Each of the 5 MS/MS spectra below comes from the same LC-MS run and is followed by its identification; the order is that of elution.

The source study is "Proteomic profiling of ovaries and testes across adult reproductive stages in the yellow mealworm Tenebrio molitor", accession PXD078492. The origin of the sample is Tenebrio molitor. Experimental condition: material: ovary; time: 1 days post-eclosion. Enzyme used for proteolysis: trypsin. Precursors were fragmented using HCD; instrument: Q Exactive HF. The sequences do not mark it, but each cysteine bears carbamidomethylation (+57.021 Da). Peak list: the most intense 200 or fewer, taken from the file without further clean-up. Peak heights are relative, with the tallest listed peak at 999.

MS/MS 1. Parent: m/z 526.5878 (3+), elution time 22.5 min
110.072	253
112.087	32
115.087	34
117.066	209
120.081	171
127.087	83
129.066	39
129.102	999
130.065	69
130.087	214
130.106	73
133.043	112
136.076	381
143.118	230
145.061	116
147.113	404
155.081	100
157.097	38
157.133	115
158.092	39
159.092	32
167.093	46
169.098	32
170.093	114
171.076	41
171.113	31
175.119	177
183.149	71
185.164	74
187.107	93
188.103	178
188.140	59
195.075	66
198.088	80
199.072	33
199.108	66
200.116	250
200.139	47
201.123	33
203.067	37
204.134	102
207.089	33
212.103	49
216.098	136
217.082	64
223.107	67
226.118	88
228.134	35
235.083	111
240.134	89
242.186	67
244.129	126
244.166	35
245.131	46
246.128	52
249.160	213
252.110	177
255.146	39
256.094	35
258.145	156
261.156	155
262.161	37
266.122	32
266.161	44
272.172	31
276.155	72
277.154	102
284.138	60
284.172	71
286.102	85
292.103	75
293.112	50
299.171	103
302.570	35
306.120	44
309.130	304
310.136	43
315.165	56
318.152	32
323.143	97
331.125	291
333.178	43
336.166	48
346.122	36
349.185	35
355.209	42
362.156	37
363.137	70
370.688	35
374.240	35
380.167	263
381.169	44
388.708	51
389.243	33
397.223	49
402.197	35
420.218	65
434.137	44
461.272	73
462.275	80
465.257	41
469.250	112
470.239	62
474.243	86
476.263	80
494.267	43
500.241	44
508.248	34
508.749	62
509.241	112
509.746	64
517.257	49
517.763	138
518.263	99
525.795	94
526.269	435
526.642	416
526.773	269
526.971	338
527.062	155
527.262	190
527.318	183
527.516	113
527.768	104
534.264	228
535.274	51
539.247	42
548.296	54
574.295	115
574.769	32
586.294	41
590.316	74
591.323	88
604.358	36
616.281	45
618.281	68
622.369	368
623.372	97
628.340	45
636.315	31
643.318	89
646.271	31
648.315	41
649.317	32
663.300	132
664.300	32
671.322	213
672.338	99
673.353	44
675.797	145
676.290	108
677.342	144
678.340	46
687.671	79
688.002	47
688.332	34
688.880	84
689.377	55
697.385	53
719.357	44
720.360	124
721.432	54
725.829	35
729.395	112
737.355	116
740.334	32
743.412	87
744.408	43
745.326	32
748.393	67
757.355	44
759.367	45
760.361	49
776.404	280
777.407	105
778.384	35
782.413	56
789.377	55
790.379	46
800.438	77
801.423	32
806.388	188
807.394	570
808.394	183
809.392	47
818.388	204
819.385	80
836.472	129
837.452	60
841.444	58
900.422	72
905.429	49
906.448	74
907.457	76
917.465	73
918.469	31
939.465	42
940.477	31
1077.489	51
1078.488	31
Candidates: {"KVDSACVFHNASSR": "high"}
Theoretical neutral mass: 1576.7416 Da
Precursor mass error: -0.0 ppm
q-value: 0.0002
Protein: Glutamate-5-semialdehyde dehydrogenase (GEV33_010927, A0A8J6L8J8)
Protein positions: 787-800
Species: Tenebrio molitor
Assignments:
175.119 y1
349.185 y3
420.218 y4
534.264 y5
671.322 y6
336.166 y6 2+
818.388 y7
917.465 y8
1077.489 y9
539.247 y9 2+
574.769 y10 2+
618.281 y11 2+
675.797 y12 2+
760.361 b7
158.092 y1-NH3
900.422 y8-NH3
789.377 parent 2+
110.072 imm. H
112.087 imm. R-NH3
120.081 imm. F
133.043 imm. C(cam)
819.385 y7 isotope
918.469 y8 isotope
1078.488 y9 isotope

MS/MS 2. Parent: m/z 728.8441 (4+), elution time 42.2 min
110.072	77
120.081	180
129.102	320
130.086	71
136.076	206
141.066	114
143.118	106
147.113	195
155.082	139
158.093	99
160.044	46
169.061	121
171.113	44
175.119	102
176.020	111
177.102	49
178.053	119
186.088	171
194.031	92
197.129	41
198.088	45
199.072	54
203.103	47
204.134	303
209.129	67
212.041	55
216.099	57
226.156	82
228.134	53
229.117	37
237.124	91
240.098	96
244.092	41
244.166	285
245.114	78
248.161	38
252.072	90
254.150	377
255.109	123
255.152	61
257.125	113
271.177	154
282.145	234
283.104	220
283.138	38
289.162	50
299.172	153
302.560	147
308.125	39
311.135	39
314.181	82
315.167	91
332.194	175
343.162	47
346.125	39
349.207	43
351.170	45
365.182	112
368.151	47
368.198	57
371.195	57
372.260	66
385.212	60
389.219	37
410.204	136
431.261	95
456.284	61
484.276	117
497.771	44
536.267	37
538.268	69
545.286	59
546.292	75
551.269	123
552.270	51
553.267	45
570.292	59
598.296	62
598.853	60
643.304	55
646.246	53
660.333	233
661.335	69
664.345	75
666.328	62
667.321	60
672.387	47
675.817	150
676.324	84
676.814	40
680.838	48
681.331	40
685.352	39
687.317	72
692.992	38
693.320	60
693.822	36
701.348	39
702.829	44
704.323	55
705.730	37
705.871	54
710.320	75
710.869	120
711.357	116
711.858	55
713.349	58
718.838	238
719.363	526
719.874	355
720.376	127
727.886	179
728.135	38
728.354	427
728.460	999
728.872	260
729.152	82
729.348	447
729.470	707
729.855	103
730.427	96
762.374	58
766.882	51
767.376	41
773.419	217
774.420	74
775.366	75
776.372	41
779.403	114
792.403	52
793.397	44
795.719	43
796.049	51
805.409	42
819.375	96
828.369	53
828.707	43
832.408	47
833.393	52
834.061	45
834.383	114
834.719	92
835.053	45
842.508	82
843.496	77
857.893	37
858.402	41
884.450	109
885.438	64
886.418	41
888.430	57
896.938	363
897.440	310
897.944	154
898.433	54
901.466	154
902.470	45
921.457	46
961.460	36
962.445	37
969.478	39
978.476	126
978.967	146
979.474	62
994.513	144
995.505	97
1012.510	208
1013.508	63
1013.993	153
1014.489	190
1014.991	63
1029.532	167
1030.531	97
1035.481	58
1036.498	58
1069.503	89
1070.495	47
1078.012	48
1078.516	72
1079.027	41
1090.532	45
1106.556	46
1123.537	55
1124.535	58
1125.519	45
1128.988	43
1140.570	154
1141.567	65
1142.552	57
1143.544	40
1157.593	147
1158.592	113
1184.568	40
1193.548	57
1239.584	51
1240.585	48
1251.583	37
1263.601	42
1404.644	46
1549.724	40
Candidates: {"ANGGIDTEQAYPYKAEDEKCHYKPK": "high"}
Theoretical neutral mass: 2911.3447 Da
Precursor mass error: +0.9 ppm
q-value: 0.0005
Assignments:
147.113 y1
244.166 y2
372.260 y3
672.387 y5
832.408 y6
545.286 y8 2+
667.321 y10 2+
1404.644 y11
702.829 y11 2+
766.882 y12 2+
896.938 y14 2+
598.296 y14 3+
978.476 y15 2+
1013.993 y16 2+
1078.012 y17 2+
1142.552 y18 2+
795.719 y19 3+
834.061 y20 3+
186.088 b2
129.102 y1-H2O
130.086 y1-NH3
226.156 y2-H2O
536.267 y8-H2O 2+
888.430 y14-NH3 2+
969.478 y15-H2O 2+
1069.503 y17-NH3 2+
1184.568 y19-NH3 2+
169.061 b2-NH3
283.104 b4-NH3
158.093 a2
228.134 internal-GGI
343.162 internal-GGID
346.125 internal-DTE
389.219 internal-PYK
704.323 internal-PYKAED
110.072 imm. H
136.076 imm. Y
796.049 y19 3+ isotope
897.440 y14 2+ isotope
897.944 y14 2+ 2nd isotope
1014.489 y16 2+ isotope
1014.991 y16 2+ 2nd isotope
1078.516 y17 2+ isotope

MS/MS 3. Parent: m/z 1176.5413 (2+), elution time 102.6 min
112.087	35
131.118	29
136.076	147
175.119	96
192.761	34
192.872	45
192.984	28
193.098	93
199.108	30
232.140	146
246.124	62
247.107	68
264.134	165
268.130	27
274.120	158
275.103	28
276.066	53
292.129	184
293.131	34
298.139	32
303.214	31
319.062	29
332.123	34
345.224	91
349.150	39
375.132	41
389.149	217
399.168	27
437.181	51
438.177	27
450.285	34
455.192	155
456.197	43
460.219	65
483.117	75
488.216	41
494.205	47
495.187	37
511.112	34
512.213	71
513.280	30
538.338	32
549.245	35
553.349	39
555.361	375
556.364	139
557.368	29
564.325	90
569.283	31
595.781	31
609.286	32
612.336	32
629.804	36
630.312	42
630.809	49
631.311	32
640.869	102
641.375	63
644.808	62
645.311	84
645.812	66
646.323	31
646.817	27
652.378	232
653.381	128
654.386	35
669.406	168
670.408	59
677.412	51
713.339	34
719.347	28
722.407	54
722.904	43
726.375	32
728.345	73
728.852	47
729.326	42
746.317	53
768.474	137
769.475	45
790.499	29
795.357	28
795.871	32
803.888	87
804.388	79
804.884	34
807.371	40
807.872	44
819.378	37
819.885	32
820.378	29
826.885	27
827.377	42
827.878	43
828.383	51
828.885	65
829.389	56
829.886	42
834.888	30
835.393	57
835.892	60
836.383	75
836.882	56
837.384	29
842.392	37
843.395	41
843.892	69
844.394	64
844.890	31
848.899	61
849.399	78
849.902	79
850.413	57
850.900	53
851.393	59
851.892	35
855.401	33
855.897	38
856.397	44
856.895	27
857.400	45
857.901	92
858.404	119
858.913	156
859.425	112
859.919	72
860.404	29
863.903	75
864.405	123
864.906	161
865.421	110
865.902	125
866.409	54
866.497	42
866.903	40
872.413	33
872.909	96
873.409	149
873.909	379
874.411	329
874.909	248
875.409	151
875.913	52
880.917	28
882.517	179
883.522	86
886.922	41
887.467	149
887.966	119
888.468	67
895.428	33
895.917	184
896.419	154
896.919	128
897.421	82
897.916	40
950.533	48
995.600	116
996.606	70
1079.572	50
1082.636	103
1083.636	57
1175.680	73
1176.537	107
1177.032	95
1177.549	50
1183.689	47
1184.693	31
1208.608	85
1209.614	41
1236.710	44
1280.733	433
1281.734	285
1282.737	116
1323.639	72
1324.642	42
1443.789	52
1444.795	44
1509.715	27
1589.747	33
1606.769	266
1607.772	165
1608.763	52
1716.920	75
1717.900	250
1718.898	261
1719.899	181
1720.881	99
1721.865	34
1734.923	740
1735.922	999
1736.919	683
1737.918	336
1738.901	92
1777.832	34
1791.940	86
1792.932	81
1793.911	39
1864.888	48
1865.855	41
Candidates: {"LCDVSGNPWDEECLLNFRK": "high"}
Theoretical neutral mass: 2351.0675 Da
Precursor mass error: +0.3 ppm
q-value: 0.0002
Protein: Uncharacterized protein (GEV33_013483, A0A8J6H768)
Protein positions: 440-458
Species: Tenebrio molitor
Assignments:
303.214 y2
450.285 y3
564.325 y4
677.412 y5
790.499 y6
950.533 y7
1079.572 y8
1208.608 y9
1323.639 y10
1509.715 y11
1606.769 y12
803.888 y12 2+
1777.832 y14
1864.888 y15
274.120 b2
389.149 b3
488.216 b4
746.317 b7
1589.747 y12-NH3
880.917 y14-NH3 2+
246.124 a2
460.219 a4
1176.537 parent 2+
112.087 imm. R-NH3
804.388 y12 2+ isotope
804.884 y12 2+ 2nd isotope
1177.032 parent 2+ isotope
1209.614 y9 isotope
1324.642 y10 isotope
1607.772 y12 isotope
1608.763 y12 2nd isotope

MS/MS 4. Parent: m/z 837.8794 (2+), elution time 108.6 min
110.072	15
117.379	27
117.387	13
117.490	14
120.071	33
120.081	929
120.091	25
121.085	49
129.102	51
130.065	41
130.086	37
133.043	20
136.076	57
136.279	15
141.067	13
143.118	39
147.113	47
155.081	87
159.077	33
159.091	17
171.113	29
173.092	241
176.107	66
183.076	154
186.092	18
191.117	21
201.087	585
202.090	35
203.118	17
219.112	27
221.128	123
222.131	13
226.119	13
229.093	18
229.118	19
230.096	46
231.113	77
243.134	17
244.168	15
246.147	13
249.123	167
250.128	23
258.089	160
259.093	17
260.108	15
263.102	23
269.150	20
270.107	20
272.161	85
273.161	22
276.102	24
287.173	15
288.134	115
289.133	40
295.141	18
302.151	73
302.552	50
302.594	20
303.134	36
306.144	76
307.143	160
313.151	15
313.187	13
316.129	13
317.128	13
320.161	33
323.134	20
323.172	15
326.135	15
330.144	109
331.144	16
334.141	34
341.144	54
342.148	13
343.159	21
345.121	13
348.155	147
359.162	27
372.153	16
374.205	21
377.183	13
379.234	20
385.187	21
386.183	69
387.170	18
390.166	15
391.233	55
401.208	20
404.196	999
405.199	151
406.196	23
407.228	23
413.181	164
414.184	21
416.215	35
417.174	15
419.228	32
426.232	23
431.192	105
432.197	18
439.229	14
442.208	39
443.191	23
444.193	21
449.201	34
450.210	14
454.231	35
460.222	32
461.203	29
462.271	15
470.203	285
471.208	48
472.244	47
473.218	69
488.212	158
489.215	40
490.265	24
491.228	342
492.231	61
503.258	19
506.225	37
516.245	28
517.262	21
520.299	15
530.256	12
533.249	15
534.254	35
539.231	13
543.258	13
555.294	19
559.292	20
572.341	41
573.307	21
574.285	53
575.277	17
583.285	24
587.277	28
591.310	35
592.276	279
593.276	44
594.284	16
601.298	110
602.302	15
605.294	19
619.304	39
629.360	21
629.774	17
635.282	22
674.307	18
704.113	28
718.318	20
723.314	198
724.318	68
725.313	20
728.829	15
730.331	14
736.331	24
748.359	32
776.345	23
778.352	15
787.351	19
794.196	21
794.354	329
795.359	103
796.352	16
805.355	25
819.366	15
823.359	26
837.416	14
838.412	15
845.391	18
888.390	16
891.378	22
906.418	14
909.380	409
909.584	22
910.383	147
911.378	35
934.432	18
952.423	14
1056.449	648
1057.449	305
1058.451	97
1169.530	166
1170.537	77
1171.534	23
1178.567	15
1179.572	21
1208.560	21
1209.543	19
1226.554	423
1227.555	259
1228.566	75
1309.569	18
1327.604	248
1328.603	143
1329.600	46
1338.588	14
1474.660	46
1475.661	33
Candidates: {"EAFTGLFDAMTSPCK": "very high"}
Theoretical neutral mass: 1673.7429 Da
Precursor mass error: +0.8 ppm
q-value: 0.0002
Protein: Uncharacterized protein (GEV33_000529, A0A8J6LKS9)
Protein positions: 60-74
Species: Tenebrio molitor
Assignments:
147.113 y1
307.143 y2
404.196 y3
491.228 y4
592.276 y5
723.314 y6
794.354 y7
909.380 y8
1056.449 y9
1169.530 y10
1226.554 y11
1327.604 y12
1474.660 y13
201.087 b2
348.155 b3
449.201 b4
506.225 b5
619.304 b6
129.102 y1-H2O
130.086 y1-NH3
289.133 y2-H2O
386.183 y3-H2O
387.170 y3-NH3
473.218 y4-H2O
776.345 y7-H2O
728.829 y13-H2O 2+
183.076 b2-H2O
330.144 b3-H2O
431.192 b4-H2O
488.212 b5-H2O
601.298 b6-H2O
748.359 b7-H2O
934.432 b9-H2O
173.092 a2
320.161 a3
591.310 a6
141.067 internal-TG-H2O
143.118 internal-GL-CO
159.077 internal-TG
171.113 internal-GL
191.117 internal-AF-CO
219.112 internal-AF
221.128 internal-FT-CO
230.096 internal-PC-CO
231.113 internal-FT-H2O
249.123 internal-FT
258.089 internal-PC
263.102 internal-FD
272.161 internal-TGL
288.134 internal-FTG-H2O
306.144 internal-FTG
334.141 internal-FDA
345.121 internal-SPC
377.183 internal-AFTG
419.228 internal-FTGL
120.081 imm. F
133.043 imm. C(cam)
121.085 imm. F isotope
202.090 b2 isotope
222.131 internal-FT-CO isotope
250.128 internal-FT isotope
259.093 internal-PC isotope
273.161 internal-TGL isotope
331.144 b3-H2O isotope
405.199 y3 isotope
432.197 b4-H2O isotope
489.215 b5-H2O isotope
492.231 y4 isotope
593.276 y5 isotope
594.284 y5 2nd isotope
602.302 b6-H2O isotope
724.318 y6 isotope
795.359 y7 isotope
910.383 y8 isotope
911.378 y8 2nd isotope
1057.449 y9 isotope
1058.451 y9 2nd isotope
1170.537 y10 isotope
1171.534 y10 2nd isotope
1227.555 y11 isotope
1228.566 y11 2nd isotope
1328.603 y12 isotope
1329.600 y12 2nd isotope
1475.661 y13 isotope

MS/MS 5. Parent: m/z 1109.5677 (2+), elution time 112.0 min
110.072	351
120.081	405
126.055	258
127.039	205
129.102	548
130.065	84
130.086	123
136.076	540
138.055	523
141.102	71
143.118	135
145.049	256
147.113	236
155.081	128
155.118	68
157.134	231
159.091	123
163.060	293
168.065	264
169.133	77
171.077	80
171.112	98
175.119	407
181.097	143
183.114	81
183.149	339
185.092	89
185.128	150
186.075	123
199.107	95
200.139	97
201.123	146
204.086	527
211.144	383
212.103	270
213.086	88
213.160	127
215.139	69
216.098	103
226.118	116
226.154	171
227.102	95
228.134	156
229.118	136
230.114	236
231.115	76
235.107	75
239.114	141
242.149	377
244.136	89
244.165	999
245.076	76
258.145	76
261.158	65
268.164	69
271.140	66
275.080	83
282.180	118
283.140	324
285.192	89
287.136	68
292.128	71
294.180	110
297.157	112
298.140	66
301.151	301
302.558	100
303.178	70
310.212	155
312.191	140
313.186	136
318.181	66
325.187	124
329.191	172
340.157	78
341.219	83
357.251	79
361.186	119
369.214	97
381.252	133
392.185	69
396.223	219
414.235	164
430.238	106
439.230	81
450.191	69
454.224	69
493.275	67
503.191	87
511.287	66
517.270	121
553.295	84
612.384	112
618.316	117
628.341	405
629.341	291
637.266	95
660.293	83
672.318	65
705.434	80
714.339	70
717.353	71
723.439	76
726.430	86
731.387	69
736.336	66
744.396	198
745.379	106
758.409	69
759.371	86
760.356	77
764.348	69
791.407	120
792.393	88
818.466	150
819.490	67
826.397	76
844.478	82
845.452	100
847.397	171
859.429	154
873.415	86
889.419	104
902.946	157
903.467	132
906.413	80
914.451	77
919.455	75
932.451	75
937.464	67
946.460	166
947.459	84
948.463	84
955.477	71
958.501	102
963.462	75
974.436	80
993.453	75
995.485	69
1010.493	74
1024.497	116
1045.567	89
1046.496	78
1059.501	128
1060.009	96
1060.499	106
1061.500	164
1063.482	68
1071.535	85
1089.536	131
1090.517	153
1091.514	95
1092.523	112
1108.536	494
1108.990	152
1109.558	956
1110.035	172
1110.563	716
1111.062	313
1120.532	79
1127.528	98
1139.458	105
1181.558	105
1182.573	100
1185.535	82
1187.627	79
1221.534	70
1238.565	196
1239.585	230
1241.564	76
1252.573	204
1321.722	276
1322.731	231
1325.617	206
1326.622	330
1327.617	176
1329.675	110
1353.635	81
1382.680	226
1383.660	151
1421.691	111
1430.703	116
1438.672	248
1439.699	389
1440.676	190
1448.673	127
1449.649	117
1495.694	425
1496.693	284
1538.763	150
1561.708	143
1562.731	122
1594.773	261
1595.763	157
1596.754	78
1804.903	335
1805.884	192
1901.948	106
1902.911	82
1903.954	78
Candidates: {"AIGATPIVGGEYMVDCNLIPK": "very high"}
Theoretical neutral mass: 2217.1174 Da
Precursor mass error: +1.6 ppm
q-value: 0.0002
Assignments:
147.113 y1
244.165 y2
357.251 y3
744.396 y6
859.429 y7
958.501 y8
1089.536 y9
1438.672 y12
1495.694 y13
1594.773 y14
1804.903 y16
902.946 y16 2+
185.128 b2
242.149 b3
313.186 b4
414.235 b5
511.287 b6
723.439 b8
129.102 y1-H2O
130.086 y1-NH3
226.154 y2-H2O
1071.535 y9-H2O
396.223 b5-H2O
493.275 b6-H2O
705.434 b8-H2O
157.134 a2
285.192 a4
1109.558 parent 2+
212.103 internal-GAT-H2O
230.114 internal-GAT
294.180 internal-TPI-H2O
310.212 internal-PIV
312.191 internal-TPI
341.219 internal-NLI
503.191 internal-DCNL
553.295 internal-PIVGGE
136.076 imm. Y
231.115 internal-GAT isotope
1496.693 y13 isotope
1595.763 y14 isotope
1596.754 y14 2nd isotope